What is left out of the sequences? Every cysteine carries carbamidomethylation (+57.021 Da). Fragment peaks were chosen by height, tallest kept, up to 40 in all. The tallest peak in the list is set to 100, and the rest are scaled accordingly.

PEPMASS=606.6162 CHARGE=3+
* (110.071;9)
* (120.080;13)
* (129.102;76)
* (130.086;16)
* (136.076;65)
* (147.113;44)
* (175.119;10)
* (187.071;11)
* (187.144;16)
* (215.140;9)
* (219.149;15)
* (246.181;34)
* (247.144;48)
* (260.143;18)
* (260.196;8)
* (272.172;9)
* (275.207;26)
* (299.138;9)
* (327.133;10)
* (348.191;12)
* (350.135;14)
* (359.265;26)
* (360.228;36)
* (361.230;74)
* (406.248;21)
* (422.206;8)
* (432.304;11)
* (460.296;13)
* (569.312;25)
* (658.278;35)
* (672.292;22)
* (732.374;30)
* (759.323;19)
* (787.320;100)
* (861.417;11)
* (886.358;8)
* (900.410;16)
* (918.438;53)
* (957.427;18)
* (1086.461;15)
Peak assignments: 147.113 -> y1 +K, 275.207 -> y2 +K, 406.248 -> y3 +M, 569.312 -> y4 +Y, 732.374 -> y5 +Y, 861.417 -> y6 +E, 918.438 -> y7 +G, 658.278 -> b5, 787.320 -> b6 +E, 900.410 -> b7 +L, 957.427 -> b8 +G, 1086.461 -> b9 +E, 129.102 -> y1-H2O, 130.086 -> y1-NH3, 422.206 -> y6-H2O++, 759.323 -> a6, 187.071 -> int(GE), 260.143 -> int(MK), 299.138 -> int(YY-CO), 327.133 -> int(YY), 350.135 -> int(GEY), 136.076 -> Y immonium
Suggested sequence: DQREEELGEYYMKK
Certainty: secure, 99%
Modified residues: none
Molecular formula: C78H120N20O28S
Precursor error: -1.9 ppm
Intensity explained: 63%
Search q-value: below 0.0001
Protein's organism: Mus musculus
Observed mass: 1816.827 Da

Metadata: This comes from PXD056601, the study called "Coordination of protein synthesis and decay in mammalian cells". Sample from Mus musculus. Protease used: trypsin. Spectra from Orbitrap Exploris 480, fragmentation method HCD.